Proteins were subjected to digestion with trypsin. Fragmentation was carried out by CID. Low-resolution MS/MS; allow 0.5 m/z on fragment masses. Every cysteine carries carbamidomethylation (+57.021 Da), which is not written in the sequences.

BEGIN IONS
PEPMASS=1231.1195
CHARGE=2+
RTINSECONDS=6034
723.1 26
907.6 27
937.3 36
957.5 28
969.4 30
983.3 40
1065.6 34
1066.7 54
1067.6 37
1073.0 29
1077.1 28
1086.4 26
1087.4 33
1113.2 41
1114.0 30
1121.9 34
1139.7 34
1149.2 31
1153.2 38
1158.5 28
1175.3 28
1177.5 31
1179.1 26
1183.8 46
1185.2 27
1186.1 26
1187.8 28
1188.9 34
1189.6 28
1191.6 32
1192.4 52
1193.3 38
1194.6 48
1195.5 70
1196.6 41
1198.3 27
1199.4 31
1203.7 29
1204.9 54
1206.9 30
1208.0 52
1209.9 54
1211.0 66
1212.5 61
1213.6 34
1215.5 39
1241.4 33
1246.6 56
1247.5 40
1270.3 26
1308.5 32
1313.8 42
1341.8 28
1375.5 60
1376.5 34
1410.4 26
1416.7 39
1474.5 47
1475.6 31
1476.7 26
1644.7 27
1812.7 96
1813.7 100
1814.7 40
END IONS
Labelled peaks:
723.1: y6
937.3: y8
1149.2: y10
1246.6: y11
1375.5: y12
1474.5: y13
1644.7: y15
1812.7: y17
957.5: y18^2
1087.4: y20^2
1086.4: b11
1215.5: b12
969.4: b10-18
1247.5: y11 13C
1376.5: y12 13C
1475.6: y13 13C
1813.7: y17 13C
Possible peptides: {"GDDFLTPAGLVEPLVVDFGN[Deamidated]AWK": "85%", "something unlisted": "15%"}
Precursor mass error: +1.3 ppm
Bond coverage: 10 of 22
Measured neutral mass: 2460.224 Da